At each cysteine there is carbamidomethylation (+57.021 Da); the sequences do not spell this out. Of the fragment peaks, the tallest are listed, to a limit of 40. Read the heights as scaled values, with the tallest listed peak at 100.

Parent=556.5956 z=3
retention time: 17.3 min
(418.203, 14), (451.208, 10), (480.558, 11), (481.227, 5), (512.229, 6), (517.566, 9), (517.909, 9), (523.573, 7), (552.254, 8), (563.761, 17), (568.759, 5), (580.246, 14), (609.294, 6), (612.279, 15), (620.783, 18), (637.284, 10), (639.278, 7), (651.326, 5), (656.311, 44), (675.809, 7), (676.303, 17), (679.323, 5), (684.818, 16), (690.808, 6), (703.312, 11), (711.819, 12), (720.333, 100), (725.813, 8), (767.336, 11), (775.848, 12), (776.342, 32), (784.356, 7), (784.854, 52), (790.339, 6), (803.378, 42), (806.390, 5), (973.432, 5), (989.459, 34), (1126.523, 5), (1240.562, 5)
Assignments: 418.20: y3 +NER | 656.31: y5 +TH | 803.38: y6 +F | 989.46: y7 +W | 1126.52: y8 +H | 563.76: y8^2+ | 1240.56: y9 +N | 620.78: y9^2+ | 684.82: y10^2+ +Q | 720.33: y11^2+ +A | 480.56: y11^3+ | 784.85: y12^2+ +E | 523.57: y12^3+ | 679.32: b6 | 639.28: y5-NH3 | 612.28: y9-NH3^2+ | 675.81: y10-H2O^2+ | 676.30: y10-NH3^2+ | 711.82: y11-NH3^2+ | 775.85: y12-H2O^2+ | 776.34: y12-NH3^2+ | 651.33: a6 | 451.21: AQNH internal
Possible sequences: {"VEAQNHWFTHNER": "99%"}
Mods: none; Formula: C73H102N24O22; Matched intensity: 79%; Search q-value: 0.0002; Order not shown by the fragments: T9-H10, N11-R13

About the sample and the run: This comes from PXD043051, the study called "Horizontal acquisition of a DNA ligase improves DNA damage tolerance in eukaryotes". Species: Adineta vaga. Sample details: material: whole animal soluble protein extract. Protease: trypsin. Spectra were acquired on timsTOF Pro.